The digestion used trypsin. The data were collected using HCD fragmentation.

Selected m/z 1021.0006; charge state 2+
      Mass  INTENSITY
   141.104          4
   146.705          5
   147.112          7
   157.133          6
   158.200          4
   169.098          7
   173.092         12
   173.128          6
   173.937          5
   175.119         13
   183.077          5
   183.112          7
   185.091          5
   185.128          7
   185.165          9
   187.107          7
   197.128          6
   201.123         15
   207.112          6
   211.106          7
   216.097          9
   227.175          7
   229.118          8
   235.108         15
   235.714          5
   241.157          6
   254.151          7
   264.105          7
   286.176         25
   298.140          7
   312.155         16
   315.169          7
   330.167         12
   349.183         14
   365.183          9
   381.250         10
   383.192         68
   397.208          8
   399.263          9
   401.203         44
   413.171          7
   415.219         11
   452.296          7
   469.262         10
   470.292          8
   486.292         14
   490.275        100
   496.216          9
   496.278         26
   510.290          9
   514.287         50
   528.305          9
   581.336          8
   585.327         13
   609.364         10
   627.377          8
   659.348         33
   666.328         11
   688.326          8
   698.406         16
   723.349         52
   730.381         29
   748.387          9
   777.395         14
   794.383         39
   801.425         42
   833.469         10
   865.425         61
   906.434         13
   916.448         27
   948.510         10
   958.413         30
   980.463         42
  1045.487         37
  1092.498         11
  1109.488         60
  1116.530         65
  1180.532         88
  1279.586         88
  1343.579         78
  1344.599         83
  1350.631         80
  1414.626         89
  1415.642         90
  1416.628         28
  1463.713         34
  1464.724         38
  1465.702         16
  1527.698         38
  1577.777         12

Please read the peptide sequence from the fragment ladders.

The neutral mass is 2039.987 Da for the 2+ precursor at m/z 1021.0006.

With water plus a proton (19.018) as the starting point, the y ladder from the C-terminus reads:
y1 175.119: +156.101 = R
y3 349.183: +174.064 = possibly S + S
y4 496.216: +147.033 = M(+15.99)
y6 666.328: +170.112 = possibly A + V, or G + L/I (order not shown)
y7 723.349: +57.021 = G
y8 794.383: +71.034 = A
y9 865.425: +71.042 = A
y10 980.463: +115.038 = D
y11 1109.488: +129.025 = E
y12 1180.532: +71.044 = A
y13 1343.579: +163.047 = Y
y14 1414.626: +71.047 = A
y15 1527.698: +113.072 = L/I
Intact peptide (MH+) less the final y ion: 513.30 = a gap, left open

Starting from a proton (1.007), the b series reads from the N-terminus:
b2 229.118: +228.111 = possibly D + L/I, or E + V, or M + P (order not shown)
b3 330.167: +101.049 = T
b4 401.203: +71.036 = A
b5 514.287: +113.084 = L/I
b6 627.377: +113.090 = L/I
b7 698.406: +71.029 = A

These singly charged ions give only part of the sequence: [228.111]TALLAYAEDAAG[170.112]M(ox)[174.064]R. Each L may be isoleucine.

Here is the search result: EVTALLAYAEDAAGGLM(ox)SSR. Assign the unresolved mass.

EV accounts for the 228.111 gap (calc. 228.111).
GL accounts for the 170.112 gap (calc. 170.106).
SS accounts for the 174.064 gap (calc. 174.064).
Total: 2039.983 Da calculated, 2039.987 Da from the precursor.

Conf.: 99%
Fragment matches: 157.133 (int(AL-CO)), 173.092 (int(TA)), 175.119 (y1), 185.128 (int(AL)), 201.123 (a2), 207.112 (int(AY-CO)), 211.106 (b2-H2O), 227.175 (int(LL)), 229.118 (b2), 235.108 (int(AY)), 286.176 (int(TAL)), 312.155 (b3-H2O), 330.167 (b3), 349.183 (y3), 383.192 (b4-H2O), 399.263 (int(TALL)), 401.203 (b4), 486.292 (a5), 496.216 (y4), 496.278 (b5-H2O), 514.287 (b5), 609.364 (b6-H2O), 627.377 (b6), 659.348 (y7-CH4SO), 666.328 (y6), 698.406 (b7), 723.349 (y7), 730.381 (y8-CH4SO), 794.383 (y8), 801.425 (y9-CH4SO), 865.425 (y9), 916.448 (y10-CH4SO), 980.463 (y10), 1045.487 (y11-CH4SO), 1109.488 (y11), 1116.530 (y12-CH4SO), 1180.532 (y12), 1279.586 (y13-CH4SO), 1343.579 (y13), 1350.631 (y14-CH4SO), 1414.626 (y14), 1463.713 (y15-CH4SO), 1464.724 (y15-CH4SO isotope), 1527.698 (y15)